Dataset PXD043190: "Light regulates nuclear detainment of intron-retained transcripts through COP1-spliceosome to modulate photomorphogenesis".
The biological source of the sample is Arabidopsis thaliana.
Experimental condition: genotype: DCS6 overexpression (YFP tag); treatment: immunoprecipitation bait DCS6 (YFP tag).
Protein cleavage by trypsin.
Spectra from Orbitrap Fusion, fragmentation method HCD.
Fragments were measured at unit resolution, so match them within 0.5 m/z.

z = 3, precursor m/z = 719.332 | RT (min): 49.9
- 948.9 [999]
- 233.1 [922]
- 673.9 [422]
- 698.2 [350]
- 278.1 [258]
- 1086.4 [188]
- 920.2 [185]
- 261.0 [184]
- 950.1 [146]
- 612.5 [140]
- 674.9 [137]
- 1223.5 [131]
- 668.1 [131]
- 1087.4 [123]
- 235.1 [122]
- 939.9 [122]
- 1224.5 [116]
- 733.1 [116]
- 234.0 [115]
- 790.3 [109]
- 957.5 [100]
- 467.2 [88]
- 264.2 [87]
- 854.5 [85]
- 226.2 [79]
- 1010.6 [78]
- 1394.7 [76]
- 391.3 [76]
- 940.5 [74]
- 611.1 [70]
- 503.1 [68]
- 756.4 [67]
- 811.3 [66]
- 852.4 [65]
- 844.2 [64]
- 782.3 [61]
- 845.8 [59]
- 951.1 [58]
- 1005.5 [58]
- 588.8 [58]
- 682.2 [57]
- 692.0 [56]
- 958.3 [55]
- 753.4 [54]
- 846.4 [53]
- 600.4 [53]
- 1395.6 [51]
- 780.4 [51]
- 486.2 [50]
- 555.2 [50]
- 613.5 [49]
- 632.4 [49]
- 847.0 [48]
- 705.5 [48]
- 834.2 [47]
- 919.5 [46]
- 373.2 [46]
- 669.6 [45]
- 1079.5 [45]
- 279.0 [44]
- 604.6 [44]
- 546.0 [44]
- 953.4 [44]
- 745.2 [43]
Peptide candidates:
1. M(ox)IGMENAGIHETTYNSIMK (95%)
Modified residues: oxidation on M1
Calculated monoisotopic mass: 2154.9748 Da
Bond coverage: 10 of 18
Specificity: one end was not made by the enzyme
Labelled peaks:
- y(2), 278.1
- y(3), 391.3
- y(8), 957.5
- y(9), 1086.4
- y(10), 1223.5
- y(10) 2+, 612.5
- y(13) 2+, 733.1
- y(14) 2+, 790.3
- y(15) 2+, 854.5
- y(16) 2+, 920.2
- y(17) 2+, 948.9
- b(2), 261.0
- b(9) 2+, 467.2
- b(11) 2+, 600.4
- y(3)-H2O, 373.2
- b(7)-H2O, 745.2
- a(2), 233.1
- y(8) iso1, 958.3
- y(9) iso1, 1087.4
- y(10) iso1, 1224.5